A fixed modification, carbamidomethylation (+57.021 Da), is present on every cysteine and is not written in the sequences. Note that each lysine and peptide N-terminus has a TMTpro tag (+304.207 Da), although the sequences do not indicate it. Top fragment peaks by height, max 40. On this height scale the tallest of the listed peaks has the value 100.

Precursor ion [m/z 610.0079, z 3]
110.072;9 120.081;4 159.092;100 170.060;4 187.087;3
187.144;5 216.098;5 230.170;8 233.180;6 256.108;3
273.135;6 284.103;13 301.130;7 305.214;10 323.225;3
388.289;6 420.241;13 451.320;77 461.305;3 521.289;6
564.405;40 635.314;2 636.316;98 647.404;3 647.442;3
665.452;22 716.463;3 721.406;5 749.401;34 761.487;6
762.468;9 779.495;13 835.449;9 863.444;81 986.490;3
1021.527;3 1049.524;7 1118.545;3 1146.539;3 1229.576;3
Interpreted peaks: y1 at 451.32; y2 at 564.41; y3 at 665.45; y4 at 779.50; b1 at 420.24; b2 at 521.29; b3 at 636.32; b4 at 749.40; b5 at 863.44; b6 at 1049.52; y3-H2O at 647.44; y4-H2O at 761.49; y4-NH3 at 762.47; b7-NH3 at 1146.54; a4 at 721.41; a5 at 835.45; a6 at 1021.53; int NT at 216.10; int NW-CO at 273.14; int NW at 301.13; Imm-W at 159.09; tag ion at 305.21
Call: DTDINWNTLK
Match confidence: confident, 99%
Modified residues: only the fixed ones; Chemical formula: C69[13C]14H132N16[15N]4O25; Mass error: -0.3 ppm; Explained intensity: 87%; Backbone bonds with an ion: 9 of 9; Observed mass: 1827.002 Da; Order not shown by the fragments: none

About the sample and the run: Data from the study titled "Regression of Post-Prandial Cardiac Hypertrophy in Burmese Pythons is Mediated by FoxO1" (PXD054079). The sample was prepared from Python bivittatus. Sample details: material: heart ventricle tissue; mixed: pooled feeding timepoints (TMT multiplex). Digestion was done with trypsin. Acquisition instrument: Q Exactive HF-X. Fragment peaks have been charge-reduced to 1+ wherever their charge could be determined.